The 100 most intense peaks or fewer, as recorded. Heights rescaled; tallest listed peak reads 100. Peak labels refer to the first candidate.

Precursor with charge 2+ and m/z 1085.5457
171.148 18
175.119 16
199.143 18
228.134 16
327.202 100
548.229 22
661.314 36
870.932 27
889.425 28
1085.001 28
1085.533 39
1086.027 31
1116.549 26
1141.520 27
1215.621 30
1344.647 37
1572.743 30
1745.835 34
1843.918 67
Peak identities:
m/z 327.202: b3
m/z 661.314: y5
m/z 1215.621: y10
m/z 889.425: y7
m/z 1116.549: y9
m/z 548.229: y4
m/z 199.143: b2
m/z 171.148: a2
m/z 228.134: internal VQ
m/z 175.119: y1
Possible peptides:
1. VVQVGDEVEVQVLDIDEER (prob. 99%)
Mods: none
Monoisotopic mass: 2169.0801 Da
Precursor error: -1.5 ppm
Cleavages seen: 8 of 18
Source protein: Small ribosomal subunit protein bS1 (rpsA, Q9HZ71)
Protein positions: 321-339
Species: Pseudomonas aeruginosa
Neutral mass: 2169.077 Da
Stretches of unproven order: V4-E9, Q11-V12, L13-D14, D16-E18

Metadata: Sample source (organism): Pseudomonas aeruginosa PAO1. Conditions of this sample: material: cells; medium: M9 minimal medium; time: 16 h (mid-log phase). Digestion: trypsin. The experiment used Q Exactive as its mass spectrometer.